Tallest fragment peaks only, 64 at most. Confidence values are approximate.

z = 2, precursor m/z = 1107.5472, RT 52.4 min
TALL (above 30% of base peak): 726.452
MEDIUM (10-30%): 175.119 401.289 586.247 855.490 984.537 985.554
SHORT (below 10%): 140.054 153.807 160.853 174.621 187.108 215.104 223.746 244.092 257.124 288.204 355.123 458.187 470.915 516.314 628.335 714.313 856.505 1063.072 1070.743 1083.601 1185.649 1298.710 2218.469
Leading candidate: DVDQQQTTNTVEEPLDLIR (confidence 99%)
Modified residues: none
Error: -0.6 ppm
Explained intensity: 74%
Bonds covered: 13 of 18
Source protein: U6 snRNA-associated Sm-like protein LSm3 (LSM3, P62310)
Measured neutral mass: 2213.080 Da
What each peak is:
726.452 → y6
855.490 → y7
984.537 → y8
175.119 → y1
401.289 → y3
586.247 → b5
1083.601 → y9
288.204 → y2
714.313 → b6
516.314 → y4
244.092 → DQ internal
187.108 → a2
458.187 → b4
1298.710 → y11
257.124 → QQ internal
215.104 → b2

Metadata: The sample comes from Homo sapiens. The experiment used HCD for fragmentation.